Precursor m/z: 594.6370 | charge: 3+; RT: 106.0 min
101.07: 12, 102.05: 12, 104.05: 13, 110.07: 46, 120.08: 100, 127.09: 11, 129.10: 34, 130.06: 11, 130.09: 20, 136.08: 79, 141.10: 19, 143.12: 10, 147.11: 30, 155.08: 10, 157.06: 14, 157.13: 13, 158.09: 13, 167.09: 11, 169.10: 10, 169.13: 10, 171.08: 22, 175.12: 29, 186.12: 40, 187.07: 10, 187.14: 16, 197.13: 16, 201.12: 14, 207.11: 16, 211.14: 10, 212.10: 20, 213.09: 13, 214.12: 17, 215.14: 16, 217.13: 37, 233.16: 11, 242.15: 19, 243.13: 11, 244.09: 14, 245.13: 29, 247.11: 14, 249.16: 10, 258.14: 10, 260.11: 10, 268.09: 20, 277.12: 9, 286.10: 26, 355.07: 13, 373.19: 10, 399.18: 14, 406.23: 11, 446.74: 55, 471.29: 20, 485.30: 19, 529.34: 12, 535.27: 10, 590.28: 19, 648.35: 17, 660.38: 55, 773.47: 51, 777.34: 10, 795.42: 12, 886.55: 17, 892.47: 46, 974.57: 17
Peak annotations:
m/z 147.11: y1 +K
m/z 406.23: y4 +TSA
m/z 535.27: y5 +E
m/z 648.35: y6 +L
m/z 795.42: y7 +F
m/z 892.47: y8 +P
m/z 446.74: y8^2
m/z 777.34: b7
m/z 129.10: y1-H2O
m/z 130.09: y1-NH3
m/z 201.12: y2-NH3
m/z 102.05: a1
m/z 471.29: internal IPFL
m/z 101.07: immonium Q
m/z 120.08: immonium F
m/z 136.08: immonium Y
Best match: EYADQLGIPFLETSAK (strong)
Chemical formula: C81H124N18O27
Monoisotopic mass: 1780.8883 Da
Precursor mass error: +0.5 ppm
Intensity explained: 36%
Backbone bonds with an ion: 7 of 15
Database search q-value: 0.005
Precursor neutral mass: 1780.889 Da
Order not shown by the fragments: E1-G7, T13-A15

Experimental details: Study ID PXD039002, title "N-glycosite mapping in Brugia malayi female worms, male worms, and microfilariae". Organism: Brugia malayi. Sample conditions: material: microfilariae; time: microfilariae; treatment: PNGase F deglycosylation in 18O water; extract: total tryptic peptides (no enrichment). The proteins had been digested by trypsin. These are HCD spectra acquired on Q Exactive.